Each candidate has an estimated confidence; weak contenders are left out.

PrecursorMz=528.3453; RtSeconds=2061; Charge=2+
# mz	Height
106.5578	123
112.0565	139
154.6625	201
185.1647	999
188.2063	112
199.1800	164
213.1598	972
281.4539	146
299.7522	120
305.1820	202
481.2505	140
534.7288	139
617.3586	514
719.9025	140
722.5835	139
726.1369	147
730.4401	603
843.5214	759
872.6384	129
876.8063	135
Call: VLLLVNVASK
Certainty: fairly high, 90%
Calculated monoisotopic mass: 1054.6750 Da
Precursor mass error: +1.0 ppm
Matched intensity: 67%
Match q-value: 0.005
Residues the ladder does not order: V1-L2, V5-V7, A8-K10
Labelled peaks:
* 305.1820 = y3 +ASK
* 617.3586 = y6 +VNV
* 730.4401 = y7 +L
* 843.5214 = y8 +L
* 213.1598 = b2 +VL
* 185.1647 = a2

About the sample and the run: The protease here was trypsin. Run on Q Exactive, fragmented with HCD.